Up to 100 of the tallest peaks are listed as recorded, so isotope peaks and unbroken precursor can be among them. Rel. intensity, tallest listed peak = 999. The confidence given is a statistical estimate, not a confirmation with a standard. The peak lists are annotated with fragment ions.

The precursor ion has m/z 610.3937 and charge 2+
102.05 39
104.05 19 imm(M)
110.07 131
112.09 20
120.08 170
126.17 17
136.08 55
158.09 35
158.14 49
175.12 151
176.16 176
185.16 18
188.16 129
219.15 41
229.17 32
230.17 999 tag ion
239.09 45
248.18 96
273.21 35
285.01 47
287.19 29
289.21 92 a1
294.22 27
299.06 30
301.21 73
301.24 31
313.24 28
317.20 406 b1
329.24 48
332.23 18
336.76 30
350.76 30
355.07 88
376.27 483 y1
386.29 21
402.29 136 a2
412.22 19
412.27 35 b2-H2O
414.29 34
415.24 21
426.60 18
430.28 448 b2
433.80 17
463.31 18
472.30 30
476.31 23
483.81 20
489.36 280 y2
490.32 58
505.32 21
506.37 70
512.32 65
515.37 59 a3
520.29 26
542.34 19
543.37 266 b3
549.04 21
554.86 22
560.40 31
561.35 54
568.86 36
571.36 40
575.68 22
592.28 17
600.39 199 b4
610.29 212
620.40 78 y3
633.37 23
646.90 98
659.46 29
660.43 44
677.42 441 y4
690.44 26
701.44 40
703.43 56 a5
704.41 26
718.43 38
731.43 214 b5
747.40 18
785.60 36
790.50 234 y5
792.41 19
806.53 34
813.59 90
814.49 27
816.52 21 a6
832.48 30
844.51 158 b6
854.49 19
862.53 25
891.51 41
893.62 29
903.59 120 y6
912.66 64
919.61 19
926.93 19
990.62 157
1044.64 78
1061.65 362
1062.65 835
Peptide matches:
#1 (tmt)-SLIGMLK(tmt) (very high, 99%)
PTMs: a TMT 6/10/11-plex tag on the N-terminus and a TMT 6/10/11-plex tag on K7
Elemental formula: C50[13C]8H104N10[15N]2O13S
Calculated mass: 1218.7776 Da
Precursor mass error: -3.9 ppm
Share of listed intensity explained: 49%
Backbone bonds with an ion: 6 of 6
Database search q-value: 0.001
From protein: Dedicator of cytokinesis 1 (NEMVEDRAFT_v1g159083, A7RIE1)
Organism: Nematostella vectensis
Neutral mass: 1218.773 Da

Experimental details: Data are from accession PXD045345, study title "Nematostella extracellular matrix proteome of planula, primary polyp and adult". Organism(s): Nematostella vectensis. Recorded for this sample: material: decellularized mesoglea (extracellular matrix). Digestion: trypsin. Measurements were performed with Q Exactive as the instrument.